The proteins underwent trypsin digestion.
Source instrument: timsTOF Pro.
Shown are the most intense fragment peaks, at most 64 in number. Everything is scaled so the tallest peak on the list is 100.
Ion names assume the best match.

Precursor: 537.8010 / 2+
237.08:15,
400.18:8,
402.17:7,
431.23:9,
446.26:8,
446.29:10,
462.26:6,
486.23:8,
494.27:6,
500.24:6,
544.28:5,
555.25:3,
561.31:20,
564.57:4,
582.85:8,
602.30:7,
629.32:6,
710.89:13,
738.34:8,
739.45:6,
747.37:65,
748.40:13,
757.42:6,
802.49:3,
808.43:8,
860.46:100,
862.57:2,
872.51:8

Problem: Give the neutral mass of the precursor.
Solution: 1073.587 Da, found by subtracting 1.00728 from the m/z and multiplying the difference by 2.

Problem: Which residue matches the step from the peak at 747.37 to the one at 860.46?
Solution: The difference is 113.09, which corresponds to leucine or isoleucine (L/I), residue mass 113.08.

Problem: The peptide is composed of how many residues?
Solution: A total of 9 residues.

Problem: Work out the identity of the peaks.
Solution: 446.26 (y4), 747.37 (y6 +WD), 860.46 (y7 +I), 629.32 (b5)

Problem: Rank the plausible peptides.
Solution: TLIWDAISR, 98%

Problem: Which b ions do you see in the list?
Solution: b5.

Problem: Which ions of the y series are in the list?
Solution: y4, y6 and y7.

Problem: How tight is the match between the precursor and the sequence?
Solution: Computed m/z 537.8007, giving +0.5 ppm error.